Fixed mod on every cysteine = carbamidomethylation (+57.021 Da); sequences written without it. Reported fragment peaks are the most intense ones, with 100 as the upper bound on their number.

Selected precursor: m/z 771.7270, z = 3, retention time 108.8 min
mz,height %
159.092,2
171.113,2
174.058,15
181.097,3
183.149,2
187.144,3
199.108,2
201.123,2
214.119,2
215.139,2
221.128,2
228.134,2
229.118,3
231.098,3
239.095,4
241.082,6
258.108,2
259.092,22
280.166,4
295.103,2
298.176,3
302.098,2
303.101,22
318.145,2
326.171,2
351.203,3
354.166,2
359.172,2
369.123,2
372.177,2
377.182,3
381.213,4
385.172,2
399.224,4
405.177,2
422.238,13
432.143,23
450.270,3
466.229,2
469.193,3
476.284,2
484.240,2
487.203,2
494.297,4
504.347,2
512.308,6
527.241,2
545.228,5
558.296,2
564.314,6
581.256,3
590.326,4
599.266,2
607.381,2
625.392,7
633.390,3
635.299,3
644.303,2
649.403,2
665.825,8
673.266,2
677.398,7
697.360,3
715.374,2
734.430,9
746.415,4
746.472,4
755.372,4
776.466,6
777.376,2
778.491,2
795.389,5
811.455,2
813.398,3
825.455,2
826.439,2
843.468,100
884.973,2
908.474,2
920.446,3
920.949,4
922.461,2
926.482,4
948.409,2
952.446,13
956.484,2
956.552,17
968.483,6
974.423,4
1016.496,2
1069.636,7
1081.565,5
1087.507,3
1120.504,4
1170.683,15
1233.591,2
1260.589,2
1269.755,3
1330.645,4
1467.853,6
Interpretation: (ac)-MEELDGEPTVTLIPGVNSKKN - 99%
Precursor mass error: +0.9 ppm; Bonds covered: 13 of 20; Protein: Nuclear pore complex protein Nup85 (NUP85, Q9BW27); Protein positions: 1-21; Observed mass: 2312.159 Da; Residues whose order the peaks leave open: D5-E7, P8-T9, G15-V16, S18-N21
Assigned peaks: {"476.284": "y4", "590.326": "y5", "746.415": "y7", "843.468": "y8", "422.238": "y8 2+", "956.552": "y9", "1069.636": "y10", "1170.683": "y11", "1269.755": "y12", "1467.853": "y14", "734.430": "y14 2+", "884.973": "y17 2+", "174.058": "b1", "303.101": "b2", "432.143": "b3", "545.228": "b4", "825.455": "y8-H2O", "826.439": "y8-NH3", "171.113": "PT-CO internal", "181.097": "PT-H2O internal", "187.144": "TL-CO internal", "199.108": "PT internal", "201.123": "TV internal", "214.119": "VN internal", "215.139": "TL internal", "229.118": "LD internal", "231.098": "EE-CO internal", "241.082": "EE-H2O internal", "259.092": "EE internal", "280.166": "PTV-H2O internal", "298.176": "PTV internal", "302.098": "DGE internal", "354.166": "EEL-H2O internal", "372.177": "EEL internal", "385.172": "GEPT internal", "399.224": "PTVT internal", "487.203": "EELD internal", "512.308": "PTVTL internal", "625.392": "PTVTLI internal"}

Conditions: Sample source (organism): Homo sapiens. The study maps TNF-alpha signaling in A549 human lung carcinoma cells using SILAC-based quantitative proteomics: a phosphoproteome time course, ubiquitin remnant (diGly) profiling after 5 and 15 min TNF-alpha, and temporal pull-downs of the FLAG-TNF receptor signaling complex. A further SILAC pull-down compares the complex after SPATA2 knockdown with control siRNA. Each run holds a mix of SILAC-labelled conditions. Sample details: strain: A549; material: cells; treatment: TNF-alpha; extract: diGly ubiquitin remnant enrichment, SCX fractionation; method: SILAC labelling; fraction: 1. Fragmentation mode: HCD.